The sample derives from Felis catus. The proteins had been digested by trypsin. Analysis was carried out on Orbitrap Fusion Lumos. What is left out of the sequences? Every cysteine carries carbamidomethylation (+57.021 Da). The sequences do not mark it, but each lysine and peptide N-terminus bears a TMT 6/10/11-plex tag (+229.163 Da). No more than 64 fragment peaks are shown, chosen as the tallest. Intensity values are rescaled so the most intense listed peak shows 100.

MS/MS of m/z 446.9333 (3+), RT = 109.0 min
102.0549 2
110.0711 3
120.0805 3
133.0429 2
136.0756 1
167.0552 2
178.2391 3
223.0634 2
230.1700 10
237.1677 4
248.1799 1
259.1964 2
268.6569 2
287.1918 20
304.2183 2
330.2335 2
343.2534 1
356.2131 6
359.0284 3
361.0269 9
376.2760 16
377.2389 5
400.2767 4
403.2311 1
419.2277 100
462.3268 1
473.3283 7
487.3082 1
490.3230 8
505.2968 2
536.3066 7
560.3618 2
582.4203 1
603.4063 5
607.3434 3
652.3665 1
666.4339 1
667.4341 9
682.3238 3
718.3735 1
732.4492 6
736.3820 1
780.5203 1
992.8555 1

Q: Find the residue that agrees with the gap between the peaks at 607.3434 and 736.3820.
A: A gap of 129.0386 fits glutamate (E), residue mass 129.0426.

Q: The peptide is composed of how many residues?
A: 7 residues in total.

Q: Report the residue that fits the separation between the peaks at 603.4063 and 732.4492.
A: The spacing of 129.0429 matches glutamate (E), whose residue mass is 129.0426.

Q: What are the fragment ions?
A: 376.2760 is y1 +K | 536.3066 is y2 +C | 268.6569 is y2++ | 607.3434 is y3 +A | 736.3820 is y4 +E | 377.2389 is b1 +F | 490.3230 is b2 +L | 603.4063 is b3 +L | 732.4492 is b4 +E | 718.3735 is y4-H2O | 462.3268 is a2 | 102.0549 is immonium E | 120.0805 is immonium F | 133.0429 is immonium C(cam) | 230.1700 is tag ion

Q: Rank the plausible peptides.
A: FLLEACK (0.98)

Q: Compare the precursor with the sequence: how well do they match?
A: Theoretical m/z = 446.9334, thus error = -0.2 ppm.

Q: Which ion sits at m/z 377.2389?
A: The signal at m/z 377.2389 is annotated b1: the first residue (F), charge 1+.

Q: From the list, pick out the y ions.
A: y1, y2, y3 and y4.